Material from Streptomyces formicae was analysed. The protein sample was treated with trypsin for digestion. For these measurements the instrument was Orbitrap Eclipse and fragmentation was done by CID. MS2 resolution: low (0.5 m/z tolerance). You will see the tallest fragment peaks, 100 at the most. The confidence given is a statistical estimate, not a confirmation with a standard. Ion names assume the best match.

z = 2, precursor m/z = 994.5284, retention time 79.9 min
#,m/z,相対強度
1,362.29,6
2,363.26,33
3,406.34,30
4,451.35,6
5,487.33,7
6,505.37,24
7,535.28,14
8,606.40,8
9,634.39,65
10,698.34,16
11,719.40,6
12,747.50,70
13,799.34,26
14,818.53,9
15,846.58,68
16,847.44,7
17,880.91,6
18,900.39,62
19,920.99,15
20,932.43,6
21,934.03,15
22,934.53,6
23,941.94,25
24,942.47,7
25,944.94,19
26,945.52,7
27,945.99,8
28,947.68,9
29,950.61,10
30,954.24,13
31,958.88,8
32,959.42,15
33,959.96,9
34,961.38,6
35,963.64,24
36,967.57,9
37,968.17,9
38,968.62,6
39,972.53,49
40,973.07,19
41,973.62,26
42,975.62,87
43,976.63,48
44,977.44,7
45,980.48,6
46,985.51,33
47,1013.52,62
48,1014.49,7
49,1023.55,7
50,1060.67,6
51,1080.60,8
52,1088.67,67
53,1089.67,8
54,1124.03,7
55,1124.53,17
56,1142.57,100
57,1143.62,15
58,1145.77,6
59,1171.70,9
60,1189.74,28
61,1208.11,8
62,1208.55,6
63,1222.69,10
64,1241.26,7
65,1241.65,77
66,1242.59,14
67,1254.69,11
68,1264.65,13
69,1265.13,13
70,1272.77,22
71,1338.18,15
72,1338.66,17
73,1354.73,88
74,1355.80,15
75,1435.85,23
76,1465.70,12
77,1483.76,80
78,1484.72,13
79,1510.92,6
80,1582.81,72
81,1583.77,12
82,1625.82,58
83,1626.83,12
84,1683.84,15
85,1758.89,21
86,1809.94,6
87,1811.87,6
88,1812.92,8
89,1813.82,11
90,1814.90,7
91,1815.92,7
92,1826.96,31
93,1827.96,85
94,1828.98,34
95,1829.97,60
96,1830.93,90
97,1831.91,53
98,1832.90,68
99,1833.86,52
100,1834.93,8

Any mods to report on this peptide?
Yes, report a TMTpro tag on the N-terminus.

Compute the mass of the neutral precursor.
1987.042 Da, the result of (m/z minus 1.00728) times 2.

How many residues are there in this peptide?
15 residues.

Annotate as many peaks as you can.
y3 = 363.26 | b1 = 406.34 | b2-H2O = 487.33 | b2 = 505.37 | y5 = 535.28 | a3 = 606.40 | b3 = 634.39 | y6 = 698.34 | a4 = 719.40 | b4 = 747.50 | y7 = 799.34 | a5 = 818.53 | b5 = 846.58 | b5 13C = 847.44 | y8 = 900.39 | a6 = 947.68 | b6 = 975.62 | b6 13C = 976.63 | parent-H2O(2+) = 985.51 | y9 = 1013.52 | y9 13C = 1014.49 | a7 = 1060.67 | b7 = 1088.67 | b7 13C = 1089.67 | y10-H2O = 1124.53 | y10 = 1142.57 | y10 13C = 1143.62 | b8-H2O = 1171.70 | b8 = 1189.74 | y11 = 1241.65 | y11 13C = 1242.59 | b9-H2O = 1272.77 | y12 = 1354.73 | y12 13C = 1355.80 | b10-H2O = 1435.85 | y13-H2O = 1465.70 | y13 = 1483.76 | y13 13C = 1484.72 | b11 = 1510.92 | y14 = 1582.81 | y14 13C = 1583.77 | b12 = 1625.82 | b12 13C = 1626.83 | b14 = 1813.82 | b14 13C = 1814.90

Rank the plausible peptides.
[TMTpro]-TVELVEITTYGDTSR
Certainty: 0.99

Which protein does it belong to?
Porphobilinogen deaminase (hemC, A0A291QCY4), residues 34 to 48.